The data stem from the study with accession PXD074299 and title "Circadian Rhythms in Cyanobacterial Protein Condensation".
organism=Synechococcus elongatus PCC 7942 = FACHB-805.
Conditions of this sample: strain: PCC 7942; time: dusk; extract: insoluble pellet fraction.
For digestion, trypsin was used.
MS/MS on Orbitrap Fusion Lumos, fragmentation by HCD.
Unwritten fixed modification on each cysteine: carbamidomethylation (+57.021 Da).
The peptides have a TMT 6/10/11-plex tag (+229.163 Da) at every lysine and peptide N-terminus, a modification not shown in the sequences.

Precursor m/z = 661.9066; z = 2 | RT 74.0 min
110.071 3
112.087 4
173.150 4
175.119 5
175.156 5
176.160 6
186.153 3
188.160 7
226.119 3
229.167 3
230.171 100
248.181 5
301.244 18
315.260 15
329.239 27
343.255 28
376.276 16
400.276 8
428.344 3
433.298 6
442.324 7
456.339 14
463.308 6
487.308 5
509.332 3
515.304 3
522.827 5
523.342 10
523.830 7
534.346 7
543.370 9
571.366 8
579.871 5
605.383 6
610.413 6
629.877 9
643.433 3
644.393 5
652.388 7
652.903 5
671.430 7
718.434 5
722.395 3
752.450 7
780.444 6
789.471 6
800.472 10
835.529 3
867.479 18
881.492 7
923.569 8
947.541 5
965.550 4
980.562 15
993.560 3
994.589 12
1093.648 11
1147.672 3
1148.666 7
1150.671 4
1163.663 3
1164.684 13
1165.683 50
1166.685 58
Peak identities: 376.276 y1 +K; 463.308 y2 +S; 534.346 y3 +A; 605.383 y4 +A; 752.450 y5 +F; 881.492 y6 +E; 329.239 b1 +V; 442.324 b2 +I; 571.366 b3 +E; 718.434 b4 +F; 789.471 b5 +A; 947.541 b7 +AS; 301.244 a1; 543.370 a3; 652.903 parent-H2O^2; 230.171 whole tag
Likeliest peptide: VIEFAASK
Match confidence: 0.99
Theoretical neutral mass: 1321.8011 Da | Precursor mass error: -1.9 ppm | Backbone bonds with an ion: 7 of 7